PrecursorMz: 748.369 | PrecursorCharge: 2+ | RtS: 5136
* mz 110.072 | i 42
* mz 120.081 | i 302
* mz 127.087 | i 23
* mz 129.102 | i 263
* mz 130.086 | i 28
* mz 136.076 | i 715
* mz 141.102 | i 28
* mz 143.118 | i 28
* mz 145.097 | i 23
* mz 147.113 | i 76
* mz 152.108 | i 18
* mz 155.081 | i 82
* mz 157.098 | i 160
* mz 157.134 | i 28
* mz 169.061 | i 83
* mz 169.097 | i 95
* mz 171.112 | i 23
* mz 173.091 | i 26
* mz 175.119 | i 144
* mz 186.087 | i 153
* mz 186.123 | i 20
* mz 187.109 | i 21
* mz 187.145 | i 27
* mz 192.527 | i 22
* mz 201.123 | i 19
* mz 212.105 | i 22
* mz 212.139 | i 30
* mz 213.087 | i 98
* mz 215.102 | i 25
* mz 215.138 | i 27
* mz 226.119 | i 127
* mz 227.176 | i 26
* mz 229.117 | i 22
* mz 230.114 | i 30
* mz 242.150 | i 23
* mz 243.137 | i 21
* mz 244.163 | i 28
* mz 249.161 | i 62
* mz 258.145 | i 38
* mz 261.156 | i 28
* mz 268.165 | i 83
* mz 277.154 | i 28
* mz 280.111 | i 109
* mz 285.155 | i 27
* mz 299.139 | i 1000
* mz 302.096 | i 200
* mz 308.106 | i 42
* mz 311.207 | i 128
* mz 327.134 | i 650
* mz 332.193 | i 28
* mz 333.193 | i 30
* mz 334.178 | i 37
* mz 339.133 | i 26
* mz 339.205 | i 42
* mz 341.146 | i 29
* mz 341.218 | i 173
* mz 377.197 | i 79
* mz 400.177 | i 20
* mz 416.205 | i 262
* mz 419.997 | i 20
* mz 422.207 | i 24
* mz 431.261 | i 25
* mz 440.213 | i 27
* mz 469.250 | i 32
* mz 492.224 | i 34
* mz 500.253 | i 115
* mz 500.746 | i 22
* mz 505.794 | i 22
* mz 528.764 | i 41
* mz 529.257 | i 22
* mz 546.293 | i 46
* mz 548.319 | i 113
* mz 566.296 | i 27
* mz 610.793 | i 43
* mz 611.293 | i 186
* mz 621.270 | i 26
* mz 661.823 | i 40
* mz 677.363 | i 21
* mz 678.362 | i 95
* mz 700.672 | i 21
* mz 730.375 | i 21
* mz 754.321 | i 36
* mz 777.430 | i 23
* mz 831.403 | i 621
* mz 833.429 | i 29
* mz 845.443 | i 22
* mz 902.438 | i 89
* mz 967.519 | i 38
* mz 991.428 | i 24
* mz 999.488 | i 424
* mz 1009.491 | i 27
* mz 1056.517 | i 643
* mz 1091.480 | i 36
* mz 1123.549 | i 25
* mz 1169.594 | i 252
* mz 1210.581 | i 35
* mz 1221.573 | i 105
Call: YYLGPAPLEDMAR
Reliability: 0.99
Other candidates: none found
Mods: none
Molecular formula: C68H102N16O20S
Intensity explained: 61%
Bond coverage: 9 of 12
Assigned peaks: [(127.087, "internal-GP-CO"), (136.076, "imm Y"), (141.102, "internal-PA-CO"), (143.118, "internal-LG-CO"), (155.081, "internal-GP"), (169.097, "internal-PA"), (171.112, "internal-LG"), (175.119, "y1"), (226.119, "internal-GPA"), (249.161, "internal-YL-CO"), (268.165, "internal-LGP"), (277.154, "internal-YL"), (299.139, "a2"), (327.134, "b2"), (334.178, "internal-YLG"), (339.205, "internal-LGPA"), (377.197, "y3"), (416.205, "y7++"), (422.207, "b3-H2O"), (440.213, "b3"), (492.224, "y4"), (500.253, "y9++"), (528.764, "y10++"), (621.270, "y5"), (831.403, "y7"), (902.438, "y8"), (999.488, "y9"), (1056.517, "y10"), (1169.594, "y11")]

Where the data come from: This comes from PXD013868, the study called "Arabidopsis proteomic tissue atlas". Organism: Arabidopsis thaliana. Experimental condition: strain: Columbia-0; genotype: wild type. Protein cleavage by trypsin. Fragmentation was carried out by HCD, with Q Exactive HF as the instrument.